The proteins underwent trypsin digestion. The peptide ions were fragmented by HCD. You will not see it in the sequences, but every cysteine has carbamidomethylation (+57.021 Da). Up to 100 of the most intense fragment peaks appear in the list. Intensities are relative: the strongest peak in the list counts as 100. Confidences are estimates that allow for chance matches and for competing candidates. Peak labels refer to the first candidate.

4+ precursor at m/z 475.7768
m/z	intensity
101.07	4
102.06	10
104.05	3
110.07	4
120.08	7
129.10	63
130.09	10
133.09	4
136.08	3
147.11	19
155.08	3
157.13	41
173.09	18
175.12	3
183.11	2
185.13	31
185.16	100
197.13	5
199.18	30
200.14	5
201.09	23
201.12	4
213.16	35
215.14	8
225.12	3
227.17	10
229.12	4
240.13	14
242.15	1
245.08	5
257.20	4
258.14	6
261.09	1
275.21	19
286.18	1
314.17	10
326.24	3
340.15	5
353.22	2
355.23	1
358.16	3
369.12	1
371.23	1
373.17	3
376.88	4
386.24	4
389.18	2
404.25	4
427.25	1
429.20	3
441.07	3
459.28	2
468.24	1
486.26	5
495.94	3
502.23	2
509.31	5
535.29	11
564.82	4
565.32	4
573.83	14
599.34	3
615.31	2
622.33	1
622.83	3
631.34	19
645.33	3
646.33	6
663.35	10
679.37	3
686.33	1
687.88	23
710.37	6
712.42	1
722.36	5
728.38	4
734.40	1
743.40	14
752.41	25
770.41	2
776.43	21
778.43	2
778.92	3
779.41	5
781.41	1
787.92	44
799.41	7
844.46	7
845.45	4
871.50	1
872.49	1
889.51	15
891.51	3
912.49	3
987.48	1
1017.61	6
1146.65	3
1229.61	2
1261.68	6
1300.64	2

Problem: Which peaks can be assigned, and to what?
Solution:
147.11 → y1 +K
275.21 → y2 +K
404.25 → y3 +E
535.29 → y4 +M
663.35 → y5 +Q
776.43 → y6 +L
889.51 → y7 +I
1017.61 → y8 +K
509.31 → y8^2
1146.65 → y9 +E
573.83 → y9^2
1261.68 → y10 +D
631.34 → y10^2
687.88 → y11^2 +L
752.41 → y12^2 +E
787.92 → y13^2 +A
844.46 → y14^2 +L
213.16 → b2 +VL
326.24 → b3 +L
129.10 → y1-18
130.09 → y1-17
257.20 → y2-18
386.24 → y3-18
645.33 → y5-18
646.33 → y5-17
871.50 → y7-18
872.49 → y7-17
564.82 → y9-18^2
622.33 → y10-18^2
622.83 → y10-17^2
679.37 → y11-17^2
743.40 → y12-18^2
778.92 → y13-18^2
779.41 → y13-17^2
185.16 → a2
157.13 → internal-LA-28
173.09 → internal-AE-28
185.13 → internal-LA
199.18 → internal-LL-28
201.09 → internal-AE
201.12 → internal-LD-28
227.17 → internal-LL
229.12 → internal-LD
240.13 → internal-EK-18
242.15 → internal-LQ
245.08 → internal-DE
258.14 → internal-EK
261.09 → internal-ME
314.17 → internal-LAE
340.15 → internal-ELD-18
355.23 → internal-ILQ
358.16 → internal-ELD
371.23 → internal-EKI
373.17 → internal-DEK
389.18 → internal-MEK
427.25 → internal-LLAE
429.20 → internal-AELD
486.26 → internal-LDEK
502.23 → internal-LQME
101.07 → Q immonium
102.06 → E immonium
104.05 → M immonium
565.32 → y9-18^2 isotope

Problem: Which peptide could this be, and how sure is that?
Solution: VLLAELDEKILQMEKK
Reliability: very strong, 99%

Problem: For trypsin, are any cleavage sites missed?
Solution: 2 altogether: after K9 and K15.

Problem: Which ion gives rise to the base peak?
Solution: m/z 185.16: a2, the first 2 residues (VL), charge 1+, minus CO.

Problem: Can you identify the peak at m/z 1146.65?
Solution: m/z: 1146.65 | Ion: y9 | Description: the last 9 residues (EKILQMEKK), charge 1+